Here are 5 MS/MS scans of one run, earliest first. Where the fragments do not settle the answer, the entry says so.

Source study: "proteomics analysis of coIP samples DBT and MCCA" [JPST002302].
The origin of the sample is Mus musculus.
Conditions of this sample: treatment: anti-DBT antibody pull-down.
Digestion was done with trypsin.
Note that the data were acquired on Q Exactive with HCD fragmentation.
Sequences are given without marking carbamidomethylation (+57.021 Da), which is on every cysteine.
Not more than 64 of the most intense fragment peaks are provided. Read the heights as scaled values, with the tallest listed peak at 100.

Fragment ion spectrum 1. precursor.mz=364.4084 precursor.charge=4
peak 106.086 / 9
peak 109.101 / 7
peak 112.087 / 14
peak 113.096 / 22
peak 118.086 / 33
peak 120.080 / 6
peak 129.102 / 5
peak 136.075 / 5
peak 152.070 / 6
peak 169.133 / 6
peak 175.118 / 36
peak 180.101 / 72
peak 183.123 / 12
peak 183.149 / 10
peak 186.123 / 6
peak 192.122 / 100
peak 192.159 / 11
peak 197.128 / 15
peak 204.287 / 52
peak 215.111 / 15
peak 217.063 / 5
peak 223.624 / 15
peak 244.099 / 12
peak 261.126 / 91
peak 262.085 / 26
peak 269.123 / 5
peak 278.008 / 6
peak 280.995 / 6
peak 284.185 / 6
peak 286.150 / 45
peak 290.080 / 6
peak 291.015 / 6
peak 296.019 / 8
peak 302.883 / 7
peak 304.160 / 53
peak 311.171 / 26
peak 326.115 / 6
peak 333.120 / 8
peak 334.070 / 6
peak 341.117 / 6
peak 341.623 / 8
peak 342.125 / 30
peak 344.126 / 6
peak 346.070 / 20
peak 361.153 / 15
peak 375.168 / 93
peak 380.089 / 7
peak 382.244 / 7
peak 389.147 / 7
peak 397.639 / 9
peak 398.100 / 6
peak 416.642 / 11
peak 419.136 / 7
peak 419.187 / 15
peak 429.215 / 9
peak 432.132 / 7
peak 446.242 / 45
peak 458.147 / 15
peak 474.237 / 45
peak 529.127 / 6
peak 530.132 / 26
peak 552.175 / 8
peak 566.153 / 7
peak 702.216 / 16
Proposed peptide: IM(+15.99)NVIGEPIDER plus an iron(III) ion in place of three protons (+52.911 Da), site not determined (90%)
Species: Mus musculus
Marked peaks: 112.087 = imm R-17 | 175.118 = y1 | 197.128 = b2-64 | 261.126 = b2 | 286.150 = y2-18 | 304.160 = y2 | 311.171 = b3-64 | 341.623 = y5^2+ | 361.153 = M(+15.99)NV internal | 375.168 = b3 | 446.242 = a4 | 474.237 = b4

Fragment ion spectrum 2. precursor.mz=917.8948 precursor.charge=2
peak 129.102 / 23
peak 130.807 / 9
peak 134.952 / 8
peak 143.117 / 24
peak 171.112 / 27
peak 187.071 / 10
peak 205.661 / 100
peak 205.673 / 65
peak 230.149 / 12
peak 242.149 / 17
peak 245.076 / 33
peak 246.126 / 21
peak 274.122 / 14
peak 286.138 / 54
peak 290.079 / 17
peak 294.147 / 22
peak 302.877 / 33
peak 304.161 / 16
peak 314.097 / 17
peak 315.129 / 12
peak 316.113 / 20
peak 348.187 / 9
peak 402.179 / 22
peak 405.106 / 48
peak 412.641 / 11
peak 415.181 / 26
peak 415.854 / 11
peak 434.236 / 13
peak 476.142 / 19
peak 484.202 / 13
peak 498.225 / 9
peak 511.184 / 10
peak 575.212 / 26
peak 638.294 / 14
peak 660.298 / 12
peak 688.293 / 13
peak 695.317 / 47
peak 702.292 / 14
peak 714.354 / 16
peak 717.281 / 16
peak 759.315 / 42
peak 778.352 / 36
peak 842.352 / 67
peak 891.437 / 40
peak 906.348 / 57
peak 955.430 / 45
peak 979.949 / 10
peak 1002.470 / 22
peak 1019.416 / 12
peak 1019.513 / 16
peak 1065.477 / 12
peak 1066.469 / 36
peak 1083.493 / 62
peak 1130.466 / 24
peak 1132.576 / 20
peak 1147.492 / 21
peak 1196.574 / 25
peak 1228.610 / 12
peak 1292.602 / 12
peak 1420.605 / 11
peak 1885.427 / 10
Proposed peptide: VADECIQIM(+15.99)GGMGFM(+31.99)K (50%); alternatively VADECIQIM(+15.99)GGM(+31.99)GFMK (40%)
Species: Mus musculus
Marked peaks (best match): 129.102 = y1-18 | 143.117 = a2 | 171.112 = b2 | 286.138 = b3 | 316.113 = ADE internal | 402.179 = CIQ internal | 405.106 = DEC internal | 415.181 = b4 | 476.142 = ADEC internal | 575.212 = b5 | 660.298 = a6 | 688.293 = b6 | 702.292 = y6 | 759.315 = y7 | 842.352 = y8-64 | 906.348 = y8 | 955.430 = y9-64 | 1083.493 = y10-64 | 1130.466 = y10-17 | 1147.492 = y10 | 1196.574 = y11-64 | 1420.605 = y12

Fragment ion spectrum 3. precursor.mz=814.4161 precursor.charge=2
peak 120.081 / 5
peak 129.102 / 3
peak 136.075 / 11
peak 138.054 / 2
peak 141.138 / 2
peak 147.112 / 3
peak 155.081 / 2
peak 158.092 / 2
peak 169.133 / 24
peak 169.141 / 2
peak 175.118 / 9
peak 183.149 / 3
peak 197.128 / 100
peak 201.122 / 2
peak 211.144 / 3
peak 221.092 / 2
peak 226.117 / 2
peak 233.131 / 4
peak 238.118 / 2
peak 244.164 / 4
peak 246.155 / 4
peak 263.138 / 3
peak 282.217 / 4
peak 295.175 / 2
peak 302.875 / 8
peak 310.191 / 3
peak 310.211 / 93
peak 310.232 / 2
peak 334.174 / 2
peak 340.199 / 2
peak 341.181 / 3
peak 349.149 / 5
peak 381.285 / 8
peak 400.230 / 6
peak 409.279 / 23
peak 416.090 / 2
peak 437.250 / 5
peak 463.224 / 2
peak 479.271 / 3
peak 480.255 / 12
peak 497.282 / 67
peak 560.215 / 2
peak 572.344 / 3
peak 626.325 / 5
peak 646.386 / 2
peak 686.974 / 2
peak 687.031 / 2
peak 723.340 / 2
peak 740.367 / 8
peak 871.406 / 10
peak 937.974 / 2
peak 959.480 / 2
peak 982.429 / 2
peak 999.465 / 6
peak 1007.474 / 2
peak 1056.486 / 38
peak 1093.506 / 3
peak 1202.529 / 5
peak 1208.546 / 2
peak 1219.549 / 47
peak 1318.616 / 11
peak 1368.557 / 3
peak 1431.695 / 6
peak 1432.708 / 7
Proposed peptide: (+26.02)-VALVYGQMNEPPGAR (90%)
Mass error: -0.7 ppm; Species: Mus musculus
Marked peaks: 136.075 = imm Y | 155.081 = PG internal | 158.092 = y1-17 | 169.133 = a2 | 175.118 = y1 | 197.128 = b2 | 221.092 = YG internal | 226.117 = PGA internal | 246.155 = y2 | 263.138 = VY internal | 282.217 = a3 | 310.211 = b3 | 349.149 = YGQ internal | 381.285 = a4 | 400.230 = y4 | 409.279 = b4 | 480.255 = y5-17 | 497.282 = y5 | 572.344 = b5 | 626.325 = y6 | 723.340 = y7-17 | 740.367 = y7 | 871.406 = y8 | 999.465 = y9 | 1056.486 = y10 | 1202.529 = y11-17 | 1219.549 = y11 | 1318.616 = y12 | 1431.695 = y13 | 1432.708 = y13 isotope

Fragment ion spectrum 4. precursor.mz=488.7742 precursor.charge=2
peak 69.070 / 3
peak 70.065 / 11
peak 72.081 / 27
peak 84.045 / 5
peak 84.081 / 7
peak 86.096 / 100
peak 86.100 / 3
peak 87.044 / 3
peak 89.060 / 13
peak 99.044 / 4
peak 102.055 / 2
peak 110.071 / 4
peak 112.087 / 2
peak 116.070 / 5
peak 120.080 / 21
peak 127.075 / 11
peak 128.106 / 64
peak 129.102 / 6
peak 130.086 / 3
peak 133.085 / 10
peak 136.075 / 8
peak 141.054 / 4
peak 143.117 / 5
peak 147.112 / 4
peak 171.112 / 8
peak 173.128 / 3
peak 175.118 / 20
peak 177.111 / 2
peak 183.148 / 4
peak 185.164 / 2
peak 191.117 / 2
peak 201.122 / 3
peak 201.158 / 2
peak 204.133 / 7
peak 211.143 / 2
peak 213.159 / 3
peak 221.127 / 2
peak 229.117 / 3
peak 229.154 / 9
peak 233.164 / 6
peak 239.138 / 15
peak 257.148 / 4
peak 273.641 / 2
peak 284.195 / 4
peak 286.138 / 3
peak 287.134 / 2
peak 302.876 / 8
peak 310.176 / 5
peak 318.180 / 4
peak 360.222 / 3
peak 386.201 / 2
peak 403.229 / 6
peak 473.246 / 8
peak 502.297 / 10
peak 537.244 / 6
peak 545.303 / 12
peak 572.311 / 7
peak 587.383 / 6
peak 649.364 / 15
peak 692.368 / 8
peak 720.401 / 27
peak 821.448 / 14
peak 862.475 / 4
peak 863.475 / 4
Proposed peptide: (+42.01)-ITAFVVER (90%)
Mass error: -5.2 ppm; Species: Mus musculus
Marked peaks: 72.081 = imm V | 84.045 = imm E-18 | 86.096 = imm L/I | 102.055 = imm E | 112.087 = imm R-17 | 120.080 = imm F | 128.106 = a1 | 175.118 = y1 | 201.122 = VE-28 internal | 229.117 = VE internal | 229.154 = a2 | 239.138 = b2-18 | 257.148 = b2 | 287.134 = y2-17 | 310.176 = b3-18 | 318.180 = AFV internal | 386.201 = y3-17 | 403.229 = y3 | 502.297 = y4 | 649.364 = y5 | 720.401 = y6 | 821.448 = y7

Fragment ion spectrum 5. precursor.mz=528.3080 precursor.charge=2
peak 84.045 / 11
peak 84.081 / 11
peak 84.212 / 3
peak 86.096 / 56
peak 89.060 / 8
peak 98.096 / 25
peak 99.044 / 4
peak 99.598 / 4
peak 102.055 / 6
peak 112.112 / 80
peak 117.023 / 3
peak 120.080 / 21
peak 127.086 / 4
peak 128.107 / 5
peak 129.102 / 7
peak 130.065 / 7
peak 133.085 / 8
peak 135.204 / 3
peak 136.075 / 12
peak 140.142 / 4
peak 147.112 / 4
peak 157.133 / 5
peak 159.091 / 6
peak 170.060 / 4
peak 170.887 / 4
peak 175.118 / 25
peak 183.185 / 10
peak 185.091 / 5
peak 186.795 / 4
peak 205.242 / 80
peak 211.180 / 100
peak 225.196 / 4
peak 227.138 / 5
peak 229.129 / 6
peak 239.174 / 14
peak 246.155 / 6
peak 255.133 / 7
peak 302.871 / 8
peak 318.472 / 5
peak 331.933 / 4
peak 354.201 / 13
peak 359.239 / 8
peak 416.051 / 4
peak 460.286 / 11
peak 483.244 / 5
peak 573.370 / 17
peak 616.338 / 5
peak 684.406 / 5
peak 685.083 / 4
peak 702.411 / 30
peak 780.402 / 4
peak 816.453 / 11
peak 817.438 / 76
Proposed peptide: (+26.02)-VLDELTLAR (85%); alternatively none of these (15%)
Mass error: -0.8 ppm
Marked peaks: 84.045 = imm E-18 | 86.096 = imm L/I | 98.096 = a1 | 102.055 = imm E | 175.118 = y1 | 211.180 = a2 | 229.129 = y2-17 | 239.174 = b2 | 246.155 = y2 | 354.201 = b3 | 359.239 = y3 | 460.286 = y4 | 483.244 = b4 | 573.370 = y5 | 684.406 = y6-18 | 702.411 = y6 | 817.438 = y7